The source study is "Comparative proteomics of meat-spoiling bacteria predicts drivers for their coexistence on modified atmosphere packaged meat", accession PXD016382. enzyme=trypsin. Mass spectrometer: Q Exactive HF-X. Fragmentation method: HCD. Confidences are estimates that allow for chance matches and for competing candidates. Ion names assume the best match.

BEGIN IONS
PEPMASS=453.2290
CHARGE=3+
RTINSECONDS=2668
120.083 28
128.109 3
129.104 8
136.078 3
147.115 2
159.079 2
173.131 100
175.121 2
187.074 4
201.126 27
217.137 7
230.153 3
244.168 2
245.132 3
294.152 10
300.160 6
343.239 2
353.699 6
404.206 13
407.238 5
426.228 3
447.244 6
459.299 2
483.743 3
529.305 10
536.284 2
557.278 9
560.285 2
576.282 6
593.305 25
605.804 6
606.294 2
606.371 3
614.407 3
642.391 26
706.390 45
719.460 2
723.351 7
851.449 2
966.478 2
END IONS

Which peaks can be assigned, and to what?
175.121 y1 +R, 576.282 y5, 723.351 y6 +F, 851.449 y7 +K, 426.228 y7^2+, 966.478 y8 +D, 483.743 y8^2+, 557.278 y9^2+ +F, 605.804 y10^2+ +P, 404.206 y10^3+, 245.132 b2 +FP, 217.137 a2, 120.083 imm. F

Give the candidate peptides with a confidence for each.
- FPFDKFESANR (confident)